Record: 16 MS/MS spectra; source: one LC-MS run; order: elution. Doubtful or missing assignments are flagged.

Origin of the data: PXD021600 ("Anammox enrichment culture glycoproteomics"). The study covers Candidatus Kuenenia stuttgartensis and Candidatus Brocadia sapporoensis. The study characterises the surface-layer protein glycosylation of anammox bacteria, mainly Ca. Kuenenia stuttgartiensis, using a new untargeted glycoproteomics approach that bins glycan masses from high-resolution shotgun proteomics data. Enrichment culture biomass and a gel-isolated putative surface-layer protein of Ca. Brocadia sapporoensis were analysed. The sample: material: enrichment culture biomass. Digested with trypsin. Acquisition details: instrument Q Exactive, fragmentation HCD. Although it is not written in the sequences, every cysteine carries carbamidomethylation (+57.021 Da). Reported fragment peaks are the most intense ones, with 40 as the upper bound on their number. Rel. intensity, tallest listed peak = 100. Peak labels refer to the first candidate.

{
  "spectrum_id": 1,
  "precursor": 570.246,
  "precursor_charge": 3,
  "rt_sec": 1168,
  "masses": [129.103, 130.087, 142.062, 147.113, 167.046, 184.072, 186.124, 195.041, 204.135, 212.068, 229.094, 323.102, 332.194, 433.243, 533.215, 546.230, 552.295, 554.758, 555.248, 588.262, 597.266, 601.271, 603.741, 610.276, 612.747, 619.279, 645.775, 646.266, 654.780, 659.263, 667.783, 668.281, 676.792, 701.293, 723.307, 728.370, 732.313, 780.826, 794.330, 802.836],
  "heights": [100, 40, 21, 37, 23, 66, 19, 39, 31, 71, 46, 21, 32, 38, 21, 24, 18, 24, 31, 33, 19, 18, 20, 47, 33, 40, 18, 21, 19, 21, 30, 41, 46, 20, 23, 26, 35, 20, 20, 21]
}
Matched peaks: {"129.103": "y1-H2O", "212.068": "b2-NH3", "610.276": "y13-H2O 2+", "676.792": "y14 2+", "229.094": "b2", "668.281": "y14-NH3 2+", "619.279": "y13 2+", "130.087": "y1-NH3", "433.243": "y5", "147.113": "y1", "732.313": "y15-NH3 2+", "332.194": "y4", "204.135": "y2", "667.783": "y14-H2O 2+", "728.370": "y8", "186.124": "y2-H2O", "552.295": "y6-H2O"}
ID: NNQDETAAVSAHTGAGK plus a calcium ion in place of two protons (+37.947 Da), site not determined
P(correct): 0.90

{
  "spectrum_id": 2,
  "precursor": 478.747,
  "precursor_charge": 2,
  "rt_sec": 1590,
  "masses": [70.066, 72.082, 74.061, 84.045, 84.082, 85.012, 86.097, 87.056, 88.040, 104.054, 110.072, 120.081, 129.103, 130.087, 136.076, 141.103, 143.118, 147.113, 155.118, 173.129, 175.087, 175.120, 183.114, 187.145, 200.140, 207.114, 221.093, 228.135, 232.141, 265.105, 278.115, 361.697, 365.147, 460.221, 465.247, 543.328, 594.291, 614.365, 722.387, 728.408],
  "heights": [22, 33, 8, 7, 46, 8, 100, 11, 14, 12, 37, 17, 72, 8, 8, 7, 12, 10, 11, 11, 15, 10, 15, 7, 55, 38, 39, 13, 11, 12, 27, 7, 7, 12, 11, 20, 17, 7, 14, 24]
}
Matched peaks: {"84.082": "imm(K-NH3)", "207.114": "a2", "594.291": "y4", "120.081": "imm(F)", "722.387": "y5", "465.247": "y3", "175.120": "y1", "361.697": "y5 2+", "84.045": "imm(E-H2O)"}
ID: SFKEFE[+14.0157]R
P(correct): 0.35
Next best: anything else, probability 0.65

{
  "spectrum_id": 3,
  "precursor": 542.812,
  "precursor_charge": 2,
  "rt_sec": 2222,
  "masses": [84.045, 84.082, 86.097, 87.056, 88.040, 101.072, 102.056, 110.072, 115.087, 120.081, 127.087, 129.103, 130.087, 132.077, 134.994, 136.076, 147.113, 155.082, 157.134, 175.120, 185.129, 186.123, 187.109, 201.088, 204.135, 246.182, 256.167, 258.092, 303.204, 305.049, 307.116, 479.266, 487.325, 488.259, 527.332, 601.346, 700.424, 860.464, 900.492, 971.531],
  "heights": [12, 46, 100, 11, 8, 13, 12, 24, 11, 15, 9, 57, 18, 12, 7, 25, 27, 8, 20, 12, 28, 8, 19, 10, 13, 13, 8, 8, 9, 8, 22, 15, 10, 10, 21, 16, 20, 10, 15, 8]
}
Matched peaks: {"86.097": "imm(L/I)", "185.129": "b2", "157.134": "a2", "601.346": "y5", "900.492": "y8", "84.045": "imm(E-H2O)", "102.056": "imm(E)", "87.056": "imm(N)", "488.259": "y4", "256.167": "b3", "971.531": "y9"}
ID: IAAEVINNAR[+14.0157]
P(correct): 0.25
Next best: anything else, probability 0.75

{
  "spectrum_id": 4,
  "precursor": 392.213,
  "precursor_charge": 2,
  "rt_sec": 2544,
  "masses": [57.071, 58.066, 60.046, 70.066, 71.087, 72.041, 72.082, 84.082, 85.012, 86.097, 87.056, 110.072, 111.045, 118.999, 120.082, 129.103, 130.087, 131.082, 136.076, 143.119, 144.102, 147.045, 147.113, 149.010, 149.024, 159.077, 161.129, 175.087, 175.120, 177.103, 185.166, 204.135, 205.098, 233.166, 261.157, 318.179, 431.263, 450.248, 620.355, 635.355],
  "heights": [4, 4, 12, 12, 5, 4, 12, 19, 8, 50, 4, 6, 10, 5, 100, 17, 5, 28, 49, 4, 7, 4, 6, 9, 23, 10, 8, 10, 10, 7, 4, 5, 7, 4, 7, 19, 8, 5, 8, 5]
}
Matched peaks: {"120.082": "imm(F)", "86.097": "imm(L/I)", "318.179": "y4", "84.082": "imm(K-NH3)", "129.103": "y1-H2O", "431.263": "y5", "177.103": "a2", "205.098": "b2", "261.157": "y3", "147.113": "y1", "635.355": "y7", "130.087": "y1-NH3", "204.135": "y2"}
ID: FGFIGGGK picked at isotope +1
P(correct): 0.90
Modifications: none | Monoisotopic mass: 781.4123 Da | Bond coverage: 7 of 7 | Species: Kuenenia stuttgartiensis | Order not shown by the fragments: none

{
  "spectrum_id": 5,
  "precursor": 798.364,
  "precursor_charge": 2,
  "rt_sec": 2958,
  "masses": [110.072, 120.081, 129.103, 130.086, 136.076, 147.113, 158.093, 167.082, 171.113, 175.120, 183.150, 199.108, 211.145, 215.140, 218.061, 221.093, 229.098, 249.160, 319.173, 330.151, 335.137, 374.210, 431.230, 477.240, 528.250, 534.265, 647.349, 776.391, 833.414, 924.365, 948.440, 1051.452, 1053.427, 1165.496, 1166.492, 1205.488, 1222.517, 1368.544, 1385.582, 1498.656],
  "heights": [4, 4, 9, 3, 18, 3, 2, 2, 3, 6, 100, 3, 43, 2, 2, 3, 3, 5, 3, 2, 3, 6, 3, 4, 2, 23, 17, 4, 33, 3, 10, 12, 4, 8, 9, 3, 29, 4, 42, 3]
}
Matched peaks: {"1166.492": "y9", "175.120": "y1", "1053.427": "y8", "199.108": "b2", "171.113": "a2", "924.365": "y7", "158.093": "y1-NH3", "330.151": "b3"}
ID: TPMVLEDCQCVSR picked at isotope +1
P(correct): 0.75
Next best: anything else, probability 0.25

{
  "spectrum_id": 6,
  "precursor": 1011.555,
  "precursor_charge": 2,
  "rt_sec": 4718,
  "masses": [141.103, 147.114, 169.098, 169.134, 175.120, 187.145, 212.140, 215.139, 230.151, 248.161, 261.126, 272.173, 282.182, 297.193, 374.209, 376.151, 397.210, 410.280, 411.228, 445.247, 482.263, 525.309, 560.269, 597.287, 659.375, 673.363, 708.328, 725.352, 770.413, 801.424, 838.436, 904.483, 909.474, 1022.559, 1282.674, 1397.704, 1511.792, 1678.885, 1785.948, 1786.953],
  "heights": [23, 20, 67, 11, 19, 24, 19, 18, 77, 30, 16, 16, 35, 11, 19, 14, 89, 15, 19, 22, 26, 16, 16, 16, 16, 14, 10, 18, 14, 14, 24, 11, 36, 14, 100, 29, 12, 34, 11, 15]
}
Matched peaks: {"1282.674": "y11", "397.210": "int PAID", "230.151": "y2-H2O", "169.098": "int PA", "909.474": "y8", "282.182": "int PAI", "1678.885": "y15", "248.161": "y2", "1397.704": "y12", "482.263": "y4", "838.436": "y7", "187.145": "a2", "141.103": "int PA-CO", "445.247": "int PYIA", "147.114": "y1", "374.209": "int PYI", "411.228": "y3", "215.139": "b2", "725.352": "y6", "261.126": "int PY", "597.287": "y5", "410.280": "int KPAI", "376.151": "int DPY", "1022.559": "y9", "297.193": "int KPA", "708.328": "y6-NH3"}
ID: ITKPAIDPYIALQDAYTK picked at isotope +1
P(correct): 0.99
Modifications: none | Monoisotopic mass: 2020.0881 Da | Bond coverage: 13 of 17 | Species: Kuenenia stuttgartiensis | Order not shown by the fragments: I1-T2, P4-I6, P8-Y9

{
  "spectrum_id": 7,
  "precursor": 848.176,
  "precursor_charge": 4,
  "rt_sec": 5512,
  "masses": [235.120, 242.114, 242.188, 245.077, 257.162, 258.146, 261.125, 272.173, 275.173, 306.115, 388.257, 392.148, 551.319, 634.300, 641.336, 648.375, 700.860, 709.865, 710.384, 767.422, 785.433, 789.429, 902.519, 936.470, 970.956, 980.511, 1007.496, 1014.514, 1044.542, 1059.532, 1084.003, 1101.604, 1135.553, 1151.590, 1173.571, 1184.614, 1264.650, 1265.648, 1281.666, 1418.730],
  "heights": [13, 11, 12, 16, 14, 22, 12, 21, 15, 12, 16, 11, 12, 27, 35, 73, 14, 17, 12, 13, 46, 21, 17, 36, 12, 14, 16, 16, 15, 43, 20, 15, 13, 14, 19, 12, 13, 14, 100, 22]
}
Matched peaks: {"1281.666": "y11", "648.375": "y5", "785.433": "y6", "641.336": "y11 2+", "634.300": "int PAVNDH", "258.146": "y2-NH3", "1418.730": "y12", "709.865": "y12 2+", "1014.514": "y8", "245.077": "int DE", "388.257": "y3", "275.173": "y2", "1044.542": "y18 2+", "700.860": "y12-H2O 2+", "1265.648": "y11-NH3 M+1", "257.162": "y2-H2O", "235.120": "int HP", "1264.650": "y11-NH3", "1184.614": "y10", "242.188": "int KL", "551.319": "y4", "261.125": "int PY", "306.115": "b3", "242.114": "b3-CH4SO", "392.148": "int DEF"}
ID: AM[+15.9949]STDEFFDKLEAEVLKHPAVNDHPYLQK picked at isotope +1
P(correct): 0.90
Modifications: oxidation on M2 | Monoisotopic mass: 3387.6445 Da | Bond coverage: 11 of 28 | Species: Kuenenia stuttgartiensis | Order not shown by the fragments: A1-S3, T4-L11, E12-K17, A20-V21, N22-D23, Q28-K29

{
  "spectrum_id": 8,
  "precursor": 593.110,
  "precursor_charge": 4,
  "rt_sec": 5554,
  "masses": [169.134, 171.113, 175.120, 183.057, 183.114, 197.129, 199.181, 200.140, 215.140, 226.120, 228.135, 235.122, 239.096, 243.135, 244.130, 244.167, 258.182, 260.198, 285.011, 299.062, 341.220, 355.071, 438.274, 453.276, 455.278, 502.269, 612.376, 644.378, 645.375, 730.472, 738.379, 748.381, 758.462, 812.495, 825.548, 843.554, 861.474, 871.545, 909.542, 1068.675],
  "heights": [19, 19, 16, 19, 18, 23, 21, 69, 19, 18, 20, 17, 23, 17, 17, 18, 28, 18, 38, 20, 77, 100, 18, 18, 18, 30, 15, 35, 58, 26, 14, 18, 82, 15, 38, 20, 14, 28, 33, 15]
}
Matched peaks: {"200.140": "a2", "825.548": "y7", "228.135": "b2", "260.198": "y2", "1068.675": "y9"}
ID: NLVPHGNSAALIIDKPILEILK picked at isotope +1
P(correct): 0.50
Next best: anything else, probability 0.50

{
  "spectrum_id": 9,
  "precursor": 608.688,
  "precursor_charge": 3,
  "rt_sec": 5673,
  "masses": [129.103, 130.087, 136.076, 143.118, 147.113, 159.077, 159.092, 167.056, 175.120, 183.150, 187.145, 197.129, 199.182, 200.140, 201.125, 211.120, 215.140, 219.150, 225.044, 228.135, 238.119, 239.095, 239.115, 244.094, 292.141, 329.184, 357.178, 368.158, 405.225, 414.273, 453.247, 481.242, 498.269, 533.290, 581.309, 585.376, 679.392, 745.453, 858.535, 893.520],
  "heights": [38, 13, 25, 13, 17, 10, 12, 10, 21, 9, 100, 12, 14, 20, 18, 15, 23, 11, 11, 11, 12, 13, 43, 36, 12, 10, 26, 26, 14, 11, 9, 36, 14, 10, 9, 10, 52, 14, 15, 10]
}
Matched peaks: {"187.145": "a2", "679.392": "y6", "129.103": "y1-H2O", "357.178": "int LNE", "215.140": "b2", "147.113": "y1", "405.225": "int LPGH", "130.087": "y1-NH3", "197.129": "b2-H2O", "292.141": "int PGH", "893.520": "y8", "329.184": "b3"}
ID: TLNELFVLTLPGHLQK picked at isotope +1
P(correct): 0.85
Next best: anything else, probability 0.15
Modifications: none | Monoisotopic mass: 1822.0353 Da | Bond coverage: 5 of 15 | Species: Kuenenia stuttgartiensis | Order not shown by the fragments: T1-L2, E4-L8, T9-L10, P11-Q15

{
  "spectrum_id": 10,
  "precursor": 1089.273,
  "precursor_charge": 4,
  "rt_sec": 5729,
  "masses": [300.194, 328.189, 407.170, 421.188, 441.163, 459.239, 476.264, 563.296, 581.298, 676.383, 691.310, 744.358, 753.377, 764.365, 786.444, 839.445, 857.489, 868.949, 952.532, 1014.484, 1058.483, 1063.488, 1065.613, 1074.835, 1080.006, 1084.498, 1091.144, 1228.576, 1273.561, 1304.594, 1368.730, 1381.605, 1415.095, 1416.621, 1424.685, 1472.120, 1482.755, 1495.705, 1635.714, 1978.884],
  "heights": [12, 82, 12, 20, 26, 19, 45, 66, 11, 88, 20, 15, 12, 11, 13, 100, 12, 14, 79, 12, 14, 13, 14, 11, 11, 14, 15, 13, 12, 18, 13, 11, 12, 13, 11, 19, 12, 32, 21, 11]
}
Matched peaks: {"839.445": "y7", "676.383": "y6", "328.189": "b3", "952.532": "y8", "563.296": "y5", "476.264": "y4", "1635.714": "b29-NH3 2+", "459.239": "y4-NH3", "1304.594": "y34 3+", "1065.613": "y9", "1058.483": "y19 2+", "1084.498": "precursor-NH3 4+", "300.194": "a3", "1482.755": "y14"}
ID: VDIITESNFLHLTKDEDEHHHDEDDSGGTILYLSPGFR picked at isotope +2
P(correct): 0.85
Next best: anything else, probability 0.15
Modifications: none | Monoisotopic mass: 4351.0305 Da | Bond coverage: 10 of 37 | Species: Kuenenia stuttgartiensis | Order not shown by the fragments: V1-I3, T5-H19, H20-D24, D25-T29, P35-R38

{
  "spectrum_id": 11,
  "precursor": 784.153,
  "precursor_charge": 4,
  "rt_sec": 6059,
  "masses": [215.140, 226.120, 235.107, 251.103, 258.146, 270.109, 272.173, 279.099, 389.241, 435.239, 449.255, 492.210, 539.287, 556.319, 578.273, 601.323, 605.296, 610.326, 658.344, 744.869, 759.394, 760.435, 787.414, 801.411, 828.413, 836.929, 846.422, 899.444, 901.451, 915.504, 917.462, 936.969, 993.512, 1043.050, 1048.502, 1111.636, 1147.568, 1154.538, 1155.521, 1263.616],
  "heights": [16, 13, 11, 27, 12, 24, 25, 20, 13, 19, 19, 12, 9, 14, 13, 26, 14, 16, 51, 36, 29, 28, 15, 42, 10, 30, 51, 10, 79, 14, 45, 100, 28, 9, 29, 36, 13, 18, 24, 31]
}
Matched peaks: {"936.969": "b17 2+", "901.451": "b16 2+", "846.422": "y8", "658.344": "y6", "917.462": "y9", "801.411": "b14 2+", "744.869": "b13 2+", "1263.616": "b11", "836.929": "b15 2+", "759.394": "y7", "1048.502": "y10", "993.512": "b18 2+", "251.103": "a2", "601.323": "y5", "270.109": "int GPD", "279.099": "b2", "610.326": "int PQLAEA", "605.296": "b5", "226.120": "int PQ", "1147.568": "y11", "389.241": "y3", "258.146": "y2-H2O", "492.210": "b4", "828.413": "y8-H2O", "899.444": "y9-H2O", "1043.050": "b19 2+", "539.287": "int PQLAE"}
ID: DYVNIVVHGHEPQLAEAIVMASTGPDIEK picked at isotope +1
P(correct): 0.99
Modifications: none | Monoisotopic mass: 3131.5598 Da | Bond coverage: 17 of 28 | Species: Kuenenia stuttgartiensis | Order not shown by the fragments: D1-Y2, V3-N4, V6-E11, P12-Q13, P25-D26, I27-K29

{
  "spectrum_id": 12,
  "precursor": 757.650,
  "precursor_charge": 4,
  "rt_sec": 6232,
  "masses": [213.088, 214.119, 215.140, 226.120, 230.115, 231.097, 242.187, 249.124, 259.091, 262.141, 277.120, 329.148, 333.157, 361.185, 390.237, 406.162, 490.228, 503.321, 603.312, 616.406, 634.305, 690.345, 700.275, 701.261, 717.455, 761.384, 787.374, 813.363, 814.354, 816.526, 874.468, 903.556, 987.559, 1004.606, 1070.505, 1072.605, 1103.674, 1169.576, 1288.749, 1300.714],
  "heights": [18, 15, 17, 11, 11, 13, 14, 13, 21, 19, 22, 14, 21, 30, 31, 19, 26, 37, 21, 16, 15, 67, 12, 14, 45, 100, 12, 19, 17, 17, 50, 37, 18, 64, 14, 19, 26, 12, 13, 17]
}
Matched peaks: {"1004.606": "y9", "717.455": "y6", "903.556": "y8", "503.321": "y4", "390.237": "y3", "1103.674": "y10", "277.120": "int FE", "333.157": "int FGQ", "406.162": "int FEE", "262.141": "y2", "813.363": "b7-H2O", "213.088": "b2-NH3", "816.526": "y7", "814.354": "b7-NH3", "215.140": "int TI", "616.406": "y5", "1070.505": "b9-NH3", "701.261": "b6-NH3", "242.187": "int LK", "1288.749": "y12", "231.097": "int TE", "249.124": "int FE-CO", "787.374": "b13-H2O 2+", "1169.576": "b10-NH3", "230.115": "b2"}
ID: QTTEEELKQVFEEFGQVTSVTIIKDK picked at isotope +1
P(correct): 0.90
Modifications: none | Monoisotopic mass: 3025.5496 Da | Bond coverage: 11 of 25 | Species: Kuenenia stuttgartiensis | Order not shown by the fragments: Q1-T2, T3-F14, G15-Q16, D25-K26

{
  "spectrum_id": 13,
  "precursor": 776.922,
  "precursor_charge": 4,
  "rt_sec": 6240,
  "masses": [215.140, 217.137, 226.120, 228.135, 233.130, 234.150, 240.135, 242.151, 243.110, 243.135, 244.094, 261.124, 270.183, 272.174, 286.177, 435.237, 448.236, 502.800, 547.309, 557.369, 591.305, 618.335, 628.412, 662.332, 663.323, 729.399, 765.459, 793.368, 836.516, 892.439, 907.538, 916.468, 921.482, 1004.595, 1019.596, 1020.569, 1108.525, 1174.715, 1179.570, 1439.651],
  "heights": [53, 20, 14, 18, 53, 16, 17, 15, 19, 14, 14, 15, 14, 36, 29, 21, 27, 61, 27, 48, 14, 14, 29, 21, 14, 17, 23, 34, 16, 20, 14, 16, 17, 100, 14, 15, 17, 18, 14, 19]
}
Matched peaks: {"1004.595": "y10", "502.800": "y10 2+", "557.369": "y5", "286.177": "int VVS", "628.412": "y6", "448.236": "int PAAHA", "765.459": "y7", "243.110": "b3", "1174.715": "y12", "240.135": "int PAA", "234.150": "y2", "907.538": "y9", "270.183": "y5-H2O 2+"}
ID: GANPYGGAEAVVSHLVSATFGLPAAHAPLLSK picked at isotope +2
P(correct): 0.60
Next best: anything else, probability 0.40

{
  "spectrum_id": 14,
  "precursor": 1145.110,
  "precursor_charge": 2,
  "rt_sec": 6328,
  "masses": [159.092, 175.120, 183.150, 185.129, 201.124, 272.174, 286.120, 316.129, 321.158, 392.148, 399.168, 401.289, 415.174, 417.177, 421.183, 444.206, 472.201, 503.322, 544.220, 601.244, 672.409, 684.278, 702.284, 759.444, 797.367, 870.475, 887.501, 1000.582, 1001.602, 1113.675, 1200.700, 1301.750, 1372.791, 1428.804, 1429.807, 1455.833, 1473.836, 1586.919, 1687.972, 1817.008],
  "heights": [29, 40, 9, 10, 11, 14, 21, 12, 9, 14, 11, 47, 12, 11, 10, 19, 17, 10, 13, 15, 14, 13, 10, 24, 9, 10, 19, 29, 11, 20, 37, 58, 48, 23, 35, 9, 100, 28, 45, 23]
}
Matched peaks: {"1473.836": "y14", "1301.750": "y12", "1372.791": "y13", "401.289": "y3", "1687.972": "y16", "175.120": "y1", "1200.700": "y11", "159.092": "imm(W)", "1000.582": "y9", "1586.919": "y15", "759.444": "y7", "1817.008": "y17", "286.120": "b3", "1113.675": "y10", "887.501": "y8", "444.206": "a4", "472.201": "b4", "601.244": "b5", "672.409": "y6", "684.278": "b6-H2O", "316.129": "int WE", "417.177": "int WET", "201.124": "int SL", "399.168": "int WET-H2O", "702.284": "b6", "870.475": "y8-NH3", "797.367": "b7-H2O", "1455.833": "y14-H2O"}
ID: GPMWETITATSLLQSGVDIIR picked at isotope +1
P(correct): 0.99
Modifications: none | Monoisotopic mass: 2287.1882 Da | Bond coverage: 15 of 20 | Species: Kuenenia stuttgartiensis | Order not shown by the fragments: G1-M3, G16-D18

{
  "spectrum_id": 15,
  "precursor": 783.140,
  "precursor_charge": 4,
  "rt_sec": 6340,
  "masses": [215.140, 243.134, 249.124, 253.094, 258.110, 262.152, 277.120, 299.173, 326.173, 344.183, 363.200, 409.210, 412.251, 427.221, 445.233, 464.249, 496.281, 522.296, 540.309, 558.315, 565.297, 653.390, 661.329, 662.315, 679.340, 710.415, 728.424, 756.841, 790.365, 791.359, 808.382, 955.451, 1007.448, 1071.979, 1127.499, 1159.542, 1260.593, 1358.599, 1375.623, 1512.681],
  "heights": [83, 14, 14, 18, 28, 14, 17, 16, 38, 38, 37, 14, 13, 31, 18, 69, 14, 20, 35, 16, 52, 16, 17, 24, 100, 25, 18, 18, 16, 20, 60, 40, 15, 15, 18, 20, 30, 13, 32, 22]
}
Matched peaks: {"679.340": "y6", "215.140": "b2", "464.249": "y4", "808.382": "y7", "565.297": "y5", "955.451": "y8", "344.183": "b3", "326.173": "b3-H2O", "363.200": "y3", "540.309": "b5-H2O", "1375.623": "y12", "427.221": "b4-H2O", "1260.593": "y11", "258.110": "int QE", "710.415": "b7-H2O", "662.315": "y6-NH3", "1512.681": "y13", "1159.542": "y10", "791.359": "y7-NH3", "253.094": "int HD", "728.424": "b7", "445.233": "b4", "756.841": "y13 2+", "277.120": "int FE", "661.329": "y6-H2O", "653.390": "b6-H2O", "558.315": "b5", "790.365": "y7-H2O", "299.173": "int GLQ", "262.152": "y2", "249.124": "int FE-CO", "243.134": "int LE", "1358.599": "y12-NH3"}
ID: TLETLLGLQEAM[+15.9949]DLAHDTGFFENTTTSR picked at isotope +2
P(correct): 0.90
Modifications: oxidation on M12 | Monoisotopic mass: 3126.4816 Da | Bond coverage: 16 of 27 | Species: Kuenenia stuttgartiensis | Order not shown by the fragments: T1-L2, L6-G7, L8-A15, G19-F20, S27-R28

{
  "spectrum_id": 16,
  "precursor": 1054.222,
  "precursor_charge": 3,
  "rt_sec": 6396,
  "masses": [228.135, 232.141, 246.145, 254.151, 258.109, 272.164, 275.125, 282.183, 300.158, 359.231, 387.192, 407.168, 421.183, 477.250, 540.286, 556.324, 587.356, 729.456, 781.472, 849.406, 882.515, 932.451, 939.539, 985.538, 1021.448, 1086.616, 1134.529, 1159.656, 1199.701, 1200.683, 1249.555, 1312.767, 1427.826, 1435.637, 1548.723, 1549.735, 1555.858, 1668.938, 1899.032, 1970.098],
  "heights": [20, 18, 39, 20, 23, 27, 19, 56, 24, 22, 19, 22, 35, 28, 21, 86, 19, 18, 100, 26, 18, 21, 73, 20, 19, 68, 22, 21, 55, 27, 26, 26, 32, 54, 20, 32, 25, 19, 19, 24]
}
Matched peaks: {"781.472": "y7", "556.324": "y5", "939.539": "y9", "1086.616": "y10", "282.183": "b3-H2O", "1199.701": "y11", "1427.826": "y13", "272.164": "int SLA", "1312.767": "y12", "1555.858": "y14", "1970.098": "y18", "300.158": "int LAD", "228.135": "int VQ", "254.151": "int SLA-H2O", "985.538": "y18 2+", "1899.032": "y17", "1668.938": "y15", "232.141": "y2", "882.515": "y8"}
ID: VSLADGWGGSM[+15.9949]IATELQDILFGTPKPVQGR picked at isotope +1
P(correct): 0.50
Next best: VSLADGW[+15.9949]GGSMIATELQDILFGTPKPVQGR picked at isotope +1, probability 0.40
Same sequence; the site is what is uncertain.
Species: Kuenenia stuttgartiensis